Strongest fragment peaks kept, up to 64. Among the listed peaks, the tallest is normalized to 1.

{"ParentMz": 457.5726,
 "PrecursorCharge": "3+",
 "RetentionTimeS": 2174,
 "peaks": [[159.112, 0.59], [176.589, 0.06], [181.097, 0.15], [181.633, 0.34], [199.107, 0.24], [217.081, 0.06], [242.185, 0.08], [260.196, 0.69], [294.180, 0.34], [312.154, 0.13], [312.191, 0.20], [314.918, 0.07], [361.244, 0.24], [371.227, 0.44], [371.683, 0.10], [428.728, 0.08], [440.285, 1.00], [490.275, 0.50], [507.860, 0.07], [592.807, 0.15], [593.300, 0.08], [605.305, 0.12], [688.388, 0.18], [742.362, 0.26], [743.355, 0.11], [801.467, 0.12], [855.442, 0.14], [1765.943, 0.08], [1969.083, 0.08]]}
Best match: SVDTILHDPAFR, high
Theoretical neutral mass: 1369.6990 Da; Precursor mass error: -2.2 ppm; Backbone bonds with an ion: 5 of 11; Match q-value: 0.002; Taxon: Saccharomyces cerevisiae; Precursor neutral mass: 1369.696 Da; Termini: one end was not made by the enzyme; Residues the ladder does not order: S1-V2, D3-I5, P9-R12
Ion assignments:
m/z 159.112: a2
m/z 371.683: y6 2+
m/z 490.275: y4
m/z 592.807: y10 2+
m/z 605.305: y5
m/z 742.362: y6
m/z 855.442: y7

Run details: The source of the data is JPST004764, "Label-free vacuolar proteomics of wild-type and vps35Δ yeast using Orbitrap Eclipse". Biological source: Saccharomyces cerevisiae. Experimental condition: strain: BY4741; material: isolated vacuoles; genotype: vps35 deletion; time: stationary phase. Digested with trypsin. Fragmentation: HCD; instrument: Orbitrap Eclipse.